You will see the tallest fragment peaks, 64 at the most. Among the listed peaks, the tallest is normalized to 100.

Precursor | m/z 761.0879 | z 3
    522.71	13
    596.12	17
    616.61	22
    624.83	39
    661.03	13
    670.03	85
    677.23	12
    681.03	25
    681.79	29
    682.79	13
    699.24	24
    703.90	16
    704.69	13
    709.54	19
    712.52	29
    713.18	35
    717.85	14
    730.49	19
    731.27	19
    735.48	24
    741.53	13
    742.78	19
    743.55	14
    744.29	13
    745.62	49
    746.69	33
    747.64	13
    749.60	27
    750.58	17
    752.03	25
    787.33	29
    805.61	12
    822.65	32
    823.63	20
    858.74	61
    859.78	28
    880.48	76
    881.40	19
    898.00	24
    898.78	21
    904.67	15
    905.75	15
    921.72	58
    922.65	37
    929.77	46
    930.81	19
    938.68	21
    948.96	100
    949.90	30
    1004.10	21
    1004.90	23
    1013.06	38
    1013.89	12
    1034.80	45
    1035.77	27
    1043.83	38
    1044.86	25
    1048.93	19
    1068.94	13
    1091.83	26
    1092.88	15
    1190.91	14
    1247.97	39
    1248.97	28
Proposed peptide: WAQHWIVIGFNALEEIVKK (firm)
Calculated mass: 2280.2419 Da
Order taken from the database: W1-A2, E15-K19
Fragment annotation: 616.61 y5 | 745.62 y6 | 858.74 y7 | 929.77 y8 | 1043.83 y9 | 522.71 y9++ | 1190.91 y10 | 596.12 y10++ | 1247.97 y11 | 624.83 y11++ | 681.03 y12++ | 787.33 y14++ | 880.48 y15++ | 948.96 y16++ | 1013.06 y17++ | 709.54 b5 | 822.65 b6 | 921.72 b7 | 1034.80 b8 | 1091.83 b9 | 677.23 b11++ | 805.61 b6-NH3 | 904.67 b7-NH3 | 823.63 b6 isotope | 859.78 y7 isotope | 922.65 b7 isotope | 930.81 y8 isotope | 1035.77 b8 isotope | 1044.86 y9 isotope | 1092.88 b9 isotope | 1248.97 y11 isotope

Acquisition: Organism of origin: Selaginella moellendorffii. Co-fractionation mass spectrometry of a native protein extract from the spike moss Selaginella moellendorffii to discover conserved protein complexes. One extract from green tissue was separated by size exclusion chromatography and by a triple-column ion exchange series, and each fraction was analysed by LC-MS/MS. Conditions of this sample: run type: fraction series; material: green tissue; extract: native protein extract, size exclusion chromatography; fraction: SEC fraction 26. enzyme=trypsin. The instrument used was Orbitrap Fusion Lumos. Low-resolution MS/MS; allow 0.5 m/z on fragment masses.